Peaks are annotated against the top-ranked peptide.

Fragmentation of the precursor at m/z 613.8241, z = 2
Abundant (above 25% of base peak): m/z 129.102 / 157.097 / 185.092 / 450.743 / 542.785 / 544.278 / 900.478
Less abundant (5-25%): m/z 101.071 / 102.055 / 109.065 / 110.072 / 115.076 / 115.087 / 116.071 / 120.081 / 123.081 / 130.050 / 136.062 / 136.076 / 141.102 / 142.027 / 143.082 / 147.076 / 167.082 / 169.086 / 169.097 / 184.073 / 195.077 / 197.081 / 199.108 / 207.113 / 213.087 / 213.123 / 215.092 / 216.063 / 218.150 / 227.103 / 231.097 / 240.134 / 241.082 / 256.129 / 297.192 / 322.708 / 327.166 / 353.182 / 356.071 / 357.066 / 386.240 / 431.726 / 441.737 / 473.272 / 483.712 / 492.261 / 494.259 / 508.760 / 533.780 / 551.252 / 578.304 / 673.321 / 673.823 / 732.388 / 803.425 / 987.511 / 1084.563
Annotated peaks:
218.15,y2 +KA
386.24,y4 +PA
473.27,y5 +S
732.39,y8 +STA
803.43,y9 +A
900.48,y10 +P
450.74,y10++
987.51,y11 +S
494.26,y11++
1084.56,y12 +P
542.79,y12++
578.30,y13++ +A
143.08,b2 +AA
240.13,b3 +P
327.17,b4 +S
441.74,y10-H2O++
533.78,y12-H2O++
115.09,a2
141.10,AP-CO internal
157.10,PS-CO internal
167.08,PS-H2O internal
169.10,AP internal
185.09,PS internal
256.13,APS internal
297.19,PAK internal
353.18,APSP internal
Peptide: AAPSPASTASPAKA
ID confidence: very high, 99%
Other contenders: none in contention
Modifications: none
Formula: C52H87N15O19
Mass error: +2.8 ppm
Explained intensity: 59%
Neutral mass: 1225.634 Da
Stretches of unproven order: S7-A9, P11-A12, K13-A14

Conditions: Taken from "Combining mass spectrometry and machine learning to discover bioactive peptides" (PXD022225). The biological source of the sample is Mus musculus. Peptidome map of seven metabolically active mouse tissues (liver, muscle, ileum, brain, pancreas, epididymal and subcutaneous fat) from four diabetes-research mouse groups: leptin receptor-deficient db/db versus db/+ on C57BL/KS, and C57BL/6J on low-fat versus high-fat diet, with 12 animals per group. The data were used to train a machine learning model that ranks candidate bioactive peptides, some of which were then tested for function. Experimental condition: material: brain; strain: C57BL/KS; genotype: Lepr db/+; health: lean control; time: age 15 weeks. Digestion: none; peptides measured without protease treatment. The technique used to fragment the peptides was HCD.